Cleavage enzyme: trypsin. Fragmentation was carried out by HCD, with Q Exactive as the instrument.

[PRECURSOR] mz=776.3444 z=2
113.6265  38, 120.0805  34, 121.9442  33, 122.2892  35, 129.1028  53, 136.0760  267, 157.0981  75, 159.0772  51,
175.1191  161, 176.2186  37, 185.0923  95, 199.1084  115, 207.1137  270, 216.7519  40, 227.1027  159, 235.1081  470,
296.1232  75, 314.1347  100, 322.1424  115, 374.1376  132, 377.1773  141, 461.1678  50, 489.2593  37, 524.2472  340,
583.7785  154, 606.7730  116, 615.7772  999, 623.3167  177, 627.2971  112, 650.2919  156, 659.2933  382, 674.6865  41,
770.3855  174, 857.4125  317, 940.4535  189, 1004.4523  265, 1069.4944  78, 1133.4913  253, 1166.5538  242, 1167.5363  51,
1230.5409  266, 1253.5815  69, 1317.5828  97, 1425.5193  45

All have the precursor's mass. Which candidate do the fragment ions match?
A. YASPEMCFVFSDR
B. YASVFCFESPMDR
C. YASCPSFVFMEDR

A.

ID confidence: 0.90
Fragment matches:
| m/z | ion |
|---|---|
| 120.0805 | immonium F |
| 136.0760 | immonium Y |
| 157.0981 | int SP-CO |
| 159.0772 | int AS |
| 175.1191 | y1 |
| 185.0923 | int SP |
| 199.1084 | int PE-CO |
| 207.1137 | a2 |
| 227.1027 | int PE |
| 235.1081 | b2 |
| 314.1347 | int SPE |
| 322.1424 | b3 |
| 377.1773 | y3 |
| 524.2472 | y4 |
| 606.7730 | y10-H2O++ |
| 615.7772 | y10++ |
| 623.3167 | y5 |
| 650.2919 | y11-H2O++ |
| 659.2933 | y11++ |
| 770.3855 | y6 |
| 1004.4523 | y8 |
| 1133.4913 | y9 |
| 1230.5409 | y10 |
| 1317.5828 | y11 |